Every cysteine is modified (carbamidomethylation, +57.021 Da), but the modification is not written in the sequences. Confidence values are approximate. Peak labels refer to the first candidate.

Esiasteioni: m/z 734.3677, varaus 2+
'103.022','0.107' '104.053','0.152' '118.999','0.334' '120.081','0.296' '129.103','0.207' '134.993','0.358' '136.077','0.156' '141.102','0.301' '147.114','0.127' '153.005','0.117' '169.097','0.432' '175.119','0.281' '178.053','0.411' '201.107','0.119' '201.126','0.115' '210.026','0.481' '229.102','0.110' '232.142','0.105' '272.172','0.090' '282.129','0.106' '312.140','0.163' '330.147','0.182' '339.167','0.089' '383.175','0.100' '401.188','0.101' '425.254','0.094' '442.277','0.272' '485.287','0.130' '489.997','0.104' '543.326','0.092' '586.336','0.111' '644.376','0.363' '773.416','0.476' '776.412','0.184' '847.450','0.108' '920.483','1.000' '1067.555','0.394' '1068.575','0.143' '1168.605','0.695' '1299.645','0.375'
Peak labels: y8 at 920.483, y10 at 1168.605, y7 at 773.416, b2 at 169.097, y9 at 1067.555, y11 at 1299.645, y6 at 644.376, a2 at 141.102, F immonium at 120.081, y1 at 175.119, y4 at 442.277, PMT internal at 330.147, PMT-H2O internal at 312.140, M immonium at 104.053, PM-CO internal at 201.107, PM internal at 229.102, b3-H2O at 282.129, y2 at 232.142, b4 at 401.188, b4-H2O at 383.175, y4-NH3 at 425.254, y5 at 543.326
Top candidate: APMTFFETTPIGR
Probability correct: 0.99
Molecular formula: C67H102N16O19S
Monoisotopic mass: 1466.7228 Da
Error: -1.3 ppm
Intensity explained: 65%
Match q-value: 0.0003
Protein: Metal resistance protein YCF1 (YCF1, P39109)
Position in protein: 1036-1048
Measured neutral mass: 1466.721 Da
Order not fixed by the main ion series: A1-P2, P10-I11

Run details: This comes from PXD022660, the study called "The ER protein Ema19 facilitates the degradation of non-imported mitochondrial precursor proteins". The study covers Chlamydomonas reinhardtii and Saccharomyces cerevisiae. Sample details: material: cell lysate; medium: full medium with 2% glucose; extract: GFP-Trap co-immunoprecipitation, on-bead tryptic digest. Peptides were produced with trypsin as the protease. Recorded on Q Exactive HF. Charge deconvolution was applied to those fragments whose charge was readable.